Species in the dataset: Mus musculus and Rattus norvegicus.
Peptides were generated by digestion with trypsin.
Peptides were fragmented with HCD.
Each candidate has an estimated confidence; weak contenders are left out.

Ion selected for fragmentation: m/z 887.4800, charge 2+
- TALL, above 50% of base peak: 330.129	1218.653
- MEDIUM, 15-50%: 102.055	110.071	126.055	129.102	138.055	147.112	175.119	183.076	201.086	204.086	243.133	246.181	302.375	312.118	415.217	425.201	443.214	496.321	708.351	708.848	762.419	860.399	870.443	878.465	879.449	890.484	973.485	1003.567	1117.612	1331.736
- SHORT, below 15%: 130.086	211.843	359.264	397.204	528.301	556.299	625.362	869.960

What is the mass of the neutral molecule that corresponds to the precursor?
1772.945 Da, which is the difference m/z − 1.00728 multiplied by 2.

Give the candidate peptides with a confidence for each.
EAELLTNLQHEHIVK
How sure: near certain

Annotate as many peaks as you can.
[(147.112, "y1"), (246.181, "y2"), (359.264, "y3"), (496.321, "y4"), (625.362, "y5"), (762.419, "y6"), (890.484, "y7"), (1003.567, "y8"), (1117.612, "y9"), (1218.653, "y10"), (1331.736, "y11"), (201.086, "b2"), (330.129, "b3"), (443.214, "b4"), (556.299, "b5"), (708.351, "b12^2"), (129.102, "y1-18"), (130.086, "y1-17"), (183.076, "b2-18"), (312.118, "b3-18"), (425.201, "b4-18"), (102.055, "a1"), (415.217, "a4"), (528.301, "a5"), (878.465, "precursor-18^2"), (243.133, "int. EL"), (110.071, "imm. H"), (708.848, "b12^2 M+1")]

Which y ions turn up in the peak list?
y1, y2, y3, y4, y5, y6, y7, y8, y9, y10 and y11.

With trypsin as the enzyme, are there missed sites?
Zero missed sites.

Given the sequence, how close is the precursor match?
By calculation the m/z is 887.4783, which means an error of +1.9 ppm.

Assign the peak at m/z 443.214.
Ion b4 is the peak at m/z 443.214: the first 4 residues (EAEL), charge 1+.